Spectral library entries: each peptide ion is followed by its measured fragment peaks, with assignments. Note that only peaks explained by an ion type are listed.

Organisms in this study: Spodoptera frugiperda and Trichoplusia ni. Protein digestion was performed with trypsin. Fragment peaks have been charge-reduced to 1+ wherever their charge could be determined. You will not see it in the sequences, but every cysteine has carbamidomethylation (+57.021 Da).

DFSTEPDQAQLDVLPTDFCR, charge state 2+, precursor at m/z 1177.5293
120.081 56 immonium F
158.092 4 y1-17
175.119 32 y1
235.108 21 a2
263.102 6 b2
341.146 10 int(PDQ)
412.184 6 int(PDQA)
482.217 18 y3
778.321 5 y6-17
795.345 100 y6
908.429 45 y7
1007.501 26 y8
1122.528 9 y9
1434.697 10 y12
1774.842 22 y15
Reliability: 99%

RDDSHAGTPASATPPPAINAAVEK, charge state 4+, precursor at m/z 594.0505
110.072 40 immonium H
129.102 32 y1-18
130.086 15 y1-17
141.102 17 int(PA-28)
143.118 11 int(AV-28)
147.113 25 y1
159.077 8 int(GT)
167.118 7 int(PP-28)
169.097 26 int(PA)
171.113 11 int(AV)
195.113 8 int(PP)
209.104 9 int(HA)
228.134 8 int(IN)
256.127 20 int(GTP)
258.145 13 y2-18
276.156 11 y2
327.166 7 int(AGTP)
341.649 8 b6^2
387.164 13 b3
574.758 22 b12-18^2
583.259 13 a5
611.251 25 b5
631.342 10 y6
682.290 12 b6
739.315 25 b7
744.427 9 y7
812.364 17 a8
815.464 8 y8
822.349 81 b8-18
840.359 88 b8
912.515 72 y9
937.422 7 b9
980.454 9 a10
990.438 6 b10-18
1008.449 45 b10
1009.573 100 y10
1077.471 85 b11-18
1095.481 34 b11
1106.623 48 y11
1166.518 16 b12
1249.556 29 b13-18
Reliability: 99%

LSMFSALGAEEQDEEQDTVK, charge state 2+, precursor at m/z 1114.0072
120.081 25 immonium F
129.066 4 int(GA)
129.102 9 y1-18
130.087 8 y1-17
147.113 20 y1
159.076 4 int(SA)
173.129 7 a2
183.112 4 b2-18
185.129 2 int(AL)
191.085 4 int(SM-28)
201.123 14 b2
217.098 6 int(FS-18)
219.079 11 int(SM)
235.108 7 int(FS)
240.098 5 int(EQ-18)
241.083 4 int(EE-18)
242.150 4 int(ALG)
244.093 6 int(QD)
245.077 4 int(DE)
246.181 8 y2
258.109 7 int(EQ)
259.093 6 int(EE)
272.161 10 int(SAL)
288.133 15 int(FSA-18)
306.145 12 int(FSA)
314.153 38 b3-18
332.164 9 b3
347.229 14 y3
348.136 11 int(SMF-18)
366.147 13 int(SMF)
387.153 7 int(EEQ)
419.230 5 int(FSAL)
451.238 6 a4
462.256 17 y4
479.232 5 b4
502.178 5 int(EEQD)
572.305 4 y5-18
573.286 6 y5-17
590.316 20 y5
609.308 4 a6
619.290 20 b6-18
637.300 10 b6
701.350 2 y6-18
719.358 19 y6
732.370 4 b7-18
830.390 5 y7-18
848.402 22 y7
963.427 19 y8
1073.472 5 y9-18
1074.458 14 y9-17
1091.484 11 y9
1202.523 5 y10-18
1203.491 4 y10-17
1220.531 25 y10
1331.562 11 y11-18
1349.571 29 y11
1420.603 26 y12
1459.616 11 y13-18
1477.629 100 y13
1573.702 3 y14-17
1590.716 35 y14
1661.757 16 y15
1748.796 7 y16
Reliability: 99%